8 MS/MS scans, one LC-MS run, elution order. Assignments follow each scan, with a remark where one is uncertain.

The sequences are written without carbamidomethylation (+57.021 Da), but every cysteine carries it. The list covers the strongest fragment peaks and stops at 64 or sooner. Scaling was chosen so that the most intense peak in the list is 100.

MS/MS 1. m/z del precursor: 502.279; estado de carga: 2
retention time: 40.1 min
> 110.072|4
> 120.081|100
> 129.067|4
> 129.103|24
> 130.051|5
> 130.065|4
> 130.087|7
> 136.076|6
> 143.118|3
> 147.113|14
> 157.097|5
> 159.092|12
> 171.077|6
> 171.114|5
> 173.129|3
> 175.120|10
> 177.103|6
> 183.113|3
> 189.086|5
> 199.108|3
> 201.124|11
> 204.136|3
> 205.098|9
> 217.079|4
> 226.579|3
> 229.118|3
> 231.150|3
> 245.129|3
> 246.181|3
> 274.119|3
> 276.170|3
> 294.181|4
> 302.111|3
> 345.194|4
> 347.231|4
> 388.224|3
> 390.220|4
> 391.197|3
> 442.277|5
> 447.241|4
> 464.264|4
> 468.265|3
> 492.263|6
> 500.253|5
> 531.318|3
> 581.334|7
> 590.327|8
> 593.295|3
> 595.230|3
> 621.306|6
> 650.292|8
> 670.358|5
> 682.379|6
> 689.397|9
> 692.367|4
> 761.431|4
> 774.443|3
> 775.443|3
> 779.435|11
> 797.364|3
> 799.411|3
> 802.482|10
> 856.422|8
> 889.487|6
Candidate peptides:
- EVPFIVDGK (doubtful, 30%)
Annotation:
> 110.072|4 [?]
> 120.081|100 [immonium F]
> 129.067|4 [?]
> 129.103|24 [y1-H2O]
> 130.051|5 [?]
> 130.065|4 [?]
> 130.087|7 [y1-NH3]
> 136.076|6 [?]
> 143.118|3 [?]
> 147.113|14 [y1]
> 157.097|5 [?]
> 159.092|12 [?]
> 171.077|6 [?]
> 171.114|5 [?]
> 173.129|3 [?]
> 175.120|10 [?]
> 177.103|6 [?]
> 183.113|3 [?]
> 189.086|5 [?]
> 199.108|3 [?]
> 201.124|11 [a2]
> 204.136|3 [y2]
> 205.098|9 [?]
> 217.079|4 [?]
> 226.579|3 [?]
> 229.118|3 [b2]
> 231.150|3 [?]
> 245.129|3 [?]
> 246.181|3 [?]
> 274.119|3 [?]
> 276.170|3 [?]
> 294.181|4 [?]
> 302.111|3 [?]
> 345.194|4 [?]
> 347.231|4 [?]
> 388.224|3 [y7²⁺]
> 390.220|4 [?]
> 391.197|3 [?]
> 442.277|5 [?]
> 447.241|4 [?]
> 464.264|4 [?]
> 468.265|3 [?]
> 492.263|6 [?]
> 500.253|5 [?]
> 531.318|3 [y5]
> 581.334|7 [?]
> 590.327|8 [?]
> 593.295|3 [?]
> 595.230|3 [?]
> 621.306|6 [?]
> 650.292|8 [?]
> 670.358|5 [?]
> 682.379|6 [?]
> 689.397|9 [?]
> 692.367|4 [?]
> 761.431|4 [?]
> 774.443|3 [?]
> 775.443|3 [y7]
> 779.435|11 [?]
> 797.364|3 [?]
> 799.411|3 [?]
> 802.482|10 [?]
> 856.422|8 [?]
> 889.487|6 [?]

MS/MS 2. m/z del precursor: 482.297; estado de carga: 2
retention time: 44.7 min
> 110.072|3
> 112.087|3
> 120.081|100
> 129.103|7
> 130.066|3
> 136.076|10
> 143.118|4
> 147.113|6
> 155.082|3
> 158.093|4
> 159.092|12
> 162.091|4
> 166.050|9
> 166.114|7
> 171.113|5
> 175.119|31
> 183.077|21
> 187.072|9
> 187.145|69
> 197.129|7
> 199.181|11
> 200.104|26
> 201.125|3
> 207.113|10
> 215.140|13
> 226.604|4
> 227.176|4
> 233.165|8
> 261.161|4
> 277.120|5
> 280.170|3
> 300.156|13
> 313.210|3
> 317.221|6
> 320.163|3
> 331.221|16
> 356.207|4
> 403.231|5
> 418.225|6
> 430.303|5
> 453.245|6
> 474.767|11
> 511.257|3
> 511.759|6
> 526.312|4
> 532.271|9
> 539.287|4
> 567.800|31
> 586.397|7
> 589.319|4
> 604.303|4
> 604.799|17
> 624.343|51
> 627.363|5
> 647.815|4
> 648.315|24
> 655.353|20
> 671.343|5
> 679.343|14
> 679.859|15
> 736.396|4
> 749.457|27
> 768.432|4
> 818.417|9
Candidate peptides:
- TIYGVLGIK (leaning, 75%)
Annotation:
> 110.072|3 [?]
> 112.087|3 [?]
> 120.081|100 [?]
> 129.103|7 [y1-H2O]
> 130.066|3 [?]
> 136.076|10 [immonium Y]
> 143.118|4 [?]
> 147.113|6 [y1]
> 155.082|3 [?]
> 158.093|4 [?]
> 159.092|12 [?]
> 162.091|4 [?]
> 166.050|9 [?]
> 166.114|7 [?]
> 171.113|5 [?]
> 175.119|31 [?]
> 183.077|21 [?]
> 187.072|9 [?]
> 187.145|69 [a2]
> 197.129|7 [b2-H2O]
> 199.181|11 [?]
> 200.104|26 [?]
> 201.125|3 [?]
> 207.113|10 [?]
> 215.140|13 [b2]
> 226.604|4 [?]
> 227.176|4 [?]
> 233.165|8 [?]
> 261.161|4 [?]
> 277.120|5 [?]
> 280.170|3 [?]
> 300.156|13 [?]
> 313.210|3 [?]
> 317.221|6 [y3]
> 320.163|3 [?]
> 331.221|16 [?]
> 356.207|4 [?]
> 403.231|5 [?]
> 418.225|6 [?]
> 430.303|5 [y4]
> 453.245|6 [?]
> 474.767|11 [?]
> 511.257|3 [?]
> 511.759|6 [?]
> 526.312|4 [?]
> 532.271|9 [?]
> 539.287|4 [?]
> 567.800|31 [?]
> 586.397|7 [y6]
> 589.319|4 [?]
> 604.303|4 [?]
> 604.799|17 [?]
> 624.343|51 [?]
> 627.363|5 [?]
> 647.815|4 [?]
> 648.315|24 [?]
> 655.353|20 [?]
> 671.343|5 [?]
> 679.343|14 [?]
> 679.859|15 [?]
> 736.396|4 [?]
> 749.457|27 [y7]
> 768.432|4 [?]
> 818.417|9 [?]

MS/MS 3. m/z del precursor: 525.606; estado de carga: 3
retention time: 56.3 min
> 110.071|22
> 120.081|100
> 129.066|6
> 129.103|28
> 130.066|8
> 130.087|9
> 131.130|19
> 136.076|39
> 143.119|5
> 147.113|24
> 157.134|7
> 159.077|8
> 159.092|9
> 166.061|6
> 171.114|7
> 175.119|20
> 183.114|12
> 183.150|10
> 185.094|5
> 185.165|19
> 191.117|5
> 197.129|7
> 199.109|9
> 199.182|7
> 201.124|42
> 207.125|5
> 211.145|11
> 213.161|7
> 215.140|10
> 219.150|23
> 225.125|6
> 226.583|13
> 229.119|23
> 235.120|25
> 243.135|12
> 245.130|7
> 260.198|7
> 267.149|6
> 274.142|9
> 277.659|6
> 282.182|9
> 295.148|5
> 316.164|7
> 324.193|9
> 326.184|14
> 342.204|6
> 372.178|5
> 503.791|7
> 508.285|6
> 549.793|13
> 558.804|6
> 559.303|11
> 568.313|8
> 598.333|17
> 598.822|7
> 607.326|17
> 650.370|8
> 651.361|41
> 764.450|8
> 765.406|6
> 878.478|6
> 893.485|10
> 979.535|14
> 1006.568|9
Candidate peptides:
- VFDPHTITWSMLK (fairly confident, 95%)
Annotation:
> 110.071|22 [immonium H]
> 120.081|100 [immonium F]
> 129.066|6 [?]
> 129.103|28 [y1-H2O]
> 130.066|8 [?]
> 130.087|9 [y1-NH3]
> 131.130|19 [?]
> 136.076|39 [?]
> 143.119|5 [?]
> 147.113|24 [y1]
> 157.134|7 [?]
> 159.077|8 [?]
> 159.092|9 [immonium W]
> 166.061|6 [?]
> 171.114|7 [?]
> 175.119|20 [?]
> 183.114|12 [?]
> 183.150|10 [?]
> 185.094|5 [?]
> 185.165|19 [?]
> 191.117|5 [?]
> 197.129|7 [?]
> 199.109|9 [?]
> 199.182|7 [?]
> 201.124|42 [?]
> 207.125|5 [?]
> 211.145|11 [?]
> 213.161|7 [?]
> 215.140|10 [?]
> 219.150|23 [a2]
> 225.125|6 [?]
> 226.583|13 [?]
> 229.119|23 [?]
> 235.120|25 [?]
> 243.135|12 [?]
> 245.130|7 [?]
> 260.198|7 [y2]
> 267.149|6 [?]
> 274.142|9 [?]
> 277.659|6 [?]
> 282.182|9 [?]
> 295.148|5 [?]
> 316.164|7 [?]
> 324.193|9 [?]
> 326.184|14 [?]
> 342.204|6 [?]
> 372.178|5 [?]
> 503.791|7 [?]
> 508.285|6 [?]
> 549.793|13 [y9-H2O²⁺]
> 558.804|6 [y9²⁺]
> 559.303|11 [?]
> 568.313|8 [?]
> 598.333|17 [?]
> 598.822|7 [?]
> 607.326|17 [y10²⁺]
> 650.370|8 [?]
> 651.361|41 [?]
> 764.450|8 [?]
> 765.406|6 [y6]
> 878.478|6 [y7]
> 893.485|10 [?]
> 979.535|14 [y8]
> 1006.568|9 [?]

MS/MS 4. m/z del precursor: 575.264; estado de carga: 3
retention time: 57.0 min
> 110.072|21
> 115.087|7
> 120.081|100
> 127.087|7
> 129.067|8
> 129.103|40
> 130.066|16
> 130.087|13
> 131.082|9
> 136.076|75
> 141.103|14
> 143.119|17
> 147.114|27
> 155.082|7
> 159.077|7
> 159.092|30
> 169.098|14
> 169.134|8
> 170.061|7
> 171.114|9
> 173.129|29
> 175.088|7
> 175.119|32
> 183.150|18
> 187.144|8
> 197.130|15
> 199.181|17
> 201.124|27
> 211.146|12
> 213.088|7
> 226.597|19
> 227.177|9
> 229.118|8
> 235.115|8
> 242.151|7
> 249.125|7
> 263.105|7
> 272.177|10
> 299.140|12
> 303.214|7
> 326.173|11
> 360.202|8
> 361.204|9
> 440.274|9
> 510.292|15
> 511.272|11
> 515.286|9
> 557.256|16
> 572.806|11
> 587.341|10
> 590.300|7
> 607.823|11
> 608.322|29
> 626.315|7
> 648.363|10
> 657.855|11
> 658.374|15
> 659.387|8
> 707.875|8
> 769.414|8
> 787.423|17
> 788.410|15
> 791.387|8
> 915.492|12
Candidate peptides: not identified
Seems to contain ions of: APLDLPDSATVADLQEAFHKR, charge 4, m/z 574.30; its peaks: b2 169.098, y1 175.119, y2 303.214, y3 440.274, b5 510.292, y4 587.341, y5 658.374, y6 787.423

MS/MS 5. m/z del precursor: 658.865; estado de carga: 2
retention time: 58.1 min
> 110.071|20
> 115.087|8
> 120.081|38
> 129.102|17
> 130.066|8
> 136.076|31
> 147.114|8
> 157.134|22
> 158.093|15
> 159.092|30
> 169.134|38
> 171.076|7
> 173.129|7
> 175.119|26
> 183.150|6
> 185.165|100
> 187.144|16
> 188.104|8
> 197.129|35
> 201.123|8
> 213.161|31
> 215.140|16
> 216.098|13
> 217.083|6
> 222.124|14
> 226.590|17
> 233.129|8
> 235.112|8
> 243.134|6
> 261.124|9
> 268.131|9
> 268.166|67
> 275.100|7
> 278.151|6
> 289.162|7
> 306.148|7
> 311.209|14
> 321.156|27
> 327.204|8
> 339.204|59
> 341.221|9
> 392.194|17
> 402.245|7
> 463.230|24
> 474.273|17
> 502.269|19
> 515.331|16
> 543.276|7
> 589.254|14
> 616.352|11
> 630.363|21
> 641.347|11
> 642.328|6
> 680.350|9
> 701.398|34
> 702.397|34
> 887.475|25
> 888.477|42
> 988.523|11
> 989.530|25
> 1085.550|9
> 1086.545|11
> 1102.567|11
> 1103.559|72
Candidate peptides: unassigned
Seems to contain ions of: VINTWADIINR, charge 2, m/z 657.87; its peaks: y1 175.119, b2 213.161, y2 289.162, b3 327.204, y3 402.245, y4 515.331, y6 701.398, y7 887.475, y8 988.523, y9 1102.567

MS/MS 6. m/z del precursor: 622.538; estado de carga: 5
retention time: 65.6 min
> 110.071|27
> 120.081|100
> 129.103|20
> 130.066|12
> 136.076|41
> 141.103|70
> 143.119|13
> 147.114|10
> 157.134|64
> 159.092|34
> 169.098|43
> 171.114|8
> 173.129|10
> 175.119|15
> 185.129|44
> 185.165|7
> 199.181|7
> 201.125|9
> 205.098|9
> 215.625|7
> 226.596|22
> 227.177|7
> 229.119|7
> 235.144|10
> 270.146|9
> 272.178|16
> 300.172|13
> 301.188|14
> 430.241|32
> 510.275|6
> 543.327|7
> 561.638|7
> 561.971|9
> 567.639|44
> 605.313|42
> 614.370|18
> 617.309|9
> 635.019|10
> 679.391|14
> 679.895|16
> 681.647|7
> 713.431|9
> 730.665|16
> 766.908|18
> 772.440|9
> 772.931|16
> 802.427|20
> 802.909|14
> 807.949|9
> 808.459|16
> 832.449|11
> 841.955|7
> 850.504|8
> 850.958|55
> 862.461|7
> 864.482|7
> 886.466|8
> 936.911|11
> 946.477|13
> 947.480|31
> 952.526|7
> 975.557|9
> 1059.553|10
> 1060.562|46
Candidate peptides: none found

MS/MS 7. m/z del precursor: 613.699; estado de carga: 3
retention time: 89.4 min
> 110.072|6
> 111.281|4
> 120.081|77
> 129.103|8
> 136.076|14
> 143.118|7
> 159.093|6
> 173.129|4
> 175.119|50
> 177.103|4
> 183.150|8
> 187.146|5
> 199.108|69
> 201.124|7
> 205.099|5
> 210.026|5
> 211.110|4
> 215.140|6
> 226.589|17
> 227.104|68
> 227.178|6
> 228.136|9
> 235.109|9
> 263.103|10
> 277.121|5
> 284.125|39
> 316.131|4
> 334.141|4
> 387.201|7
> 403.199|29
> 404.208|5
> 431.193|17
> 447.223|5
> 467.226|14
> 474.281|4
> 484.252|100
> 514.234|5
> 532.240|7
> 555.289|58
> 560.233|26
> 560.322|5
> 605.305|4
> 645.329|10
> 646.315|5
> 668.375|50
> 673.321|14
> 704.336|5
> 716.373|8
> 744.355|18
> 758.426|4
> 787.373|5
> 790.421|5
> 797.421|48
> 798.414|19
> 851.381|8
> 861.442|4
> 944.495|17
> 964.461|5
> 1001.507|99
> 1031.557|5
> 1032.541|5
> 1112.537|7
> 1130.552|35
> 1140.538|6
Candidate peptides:
- LNALVALIGIATEGNTIR (tentative, 50%)
Annotation:
> 110.072|6 [?]
> 111.281|4 [?]
> 120.081|77 [?]
> 129.103|8 [?]
> 136.076|14 [?]
> 143.118|7 [?]
> 159.093|6 [?]
> 173.129|4 [?]
> 175.119|50 [y1]
> 177.103|4 [?]
> 183.150|8 [?]
> 187.146|5 [?]
> 199.108|69 [?]
> 201.124|7 [?]
> 205.099|5 [?]
> 210.026|5 [?]
> 211.110|4 [b2-NH3]
> 215.140|6 [?]
> 226.589|17 [?]
> 227.104|68 [?]
> 227.178|6 [?]
> 228.136|9 [b2]
> 235.109|9 [?]
> 263.103|10 [?]
> 277.121|5 [?]
> 284.125|39 [?]
> 316.131|4 [?]
> 334.141|4 [?]
> 387.201|7 [y7-NH3²⁺]
> 403.199|29 [?]
> 404.208|5 [?]
> 431.193|17 [?]
> 447.223|5 [?]
> 467.226|14 [?]
> 474.281|4 [?]
> 484.252|100 [?]
> 514.234|5 [?]
> 532.240|7 [?]
> 555.289|58 [?]
> 560.233|26 [?]
> 560.322|5 [y5]
> 605.305|4 [?]
> 645.329|10 [?]
> 646.315|5 [?]
> 668.375|50 [?]
> 673.321|14 [?]
> 704.336|5 [?]
> 716.373|8 [?]
> 744.355|18 [?]
> 758.426|4 [?]
> 787.373|5 [?]
> 790.421|5 [y7]
> 797.421|48 [?]
> 798.414|19 [?]
> 851.381|8 [?]
> 861.442|4 [y8]
> 944.495|17 [?]
> 964.461|5 [?]
> 1001.507|99 [?]
> 1031.557|5 [y10]
> 1032.541|5 [?]
> 1112.537|7 [?]
> 1130.552|35 [?]
> 1140.538|6 [?]

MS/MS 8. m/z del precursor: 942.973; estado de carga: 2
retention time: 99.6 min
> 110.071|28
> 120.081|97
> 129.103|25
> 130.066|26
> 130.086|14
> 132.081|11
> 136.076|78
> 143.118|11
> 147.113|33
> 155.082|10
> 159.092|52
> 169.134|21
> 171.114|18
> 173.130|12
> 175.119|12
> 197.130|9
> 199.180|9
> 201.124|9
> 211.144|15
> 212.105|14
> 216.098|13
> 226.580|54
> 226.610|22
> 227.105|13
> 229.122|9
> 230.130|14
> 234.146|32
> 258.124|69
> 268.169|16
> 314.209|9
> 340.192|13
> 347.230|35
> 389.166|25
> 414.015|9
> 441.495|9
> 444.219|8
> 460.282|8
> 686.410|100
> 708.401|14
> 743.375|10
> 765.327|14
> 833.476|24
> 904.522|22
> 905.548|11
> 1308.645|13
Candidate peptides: unidentified

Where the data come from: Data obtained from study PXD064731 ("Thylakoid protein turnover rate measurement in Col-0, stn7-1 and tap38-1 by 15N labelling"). The specimen is from Arabidopsis thaliana. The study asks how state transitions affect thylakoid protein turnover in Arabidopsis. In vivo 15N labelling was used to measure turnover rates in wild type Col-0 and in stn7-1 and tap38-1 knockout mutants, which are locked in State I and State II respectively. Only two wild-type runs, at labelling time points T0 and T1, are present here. Experimental condition: strain: Col-0; genotype: wild type; treatment: 15N metabolic labelling. The digestion used trypsin. Instrument used: Orbitrap Exploris 240. Fragmentation used: HCD.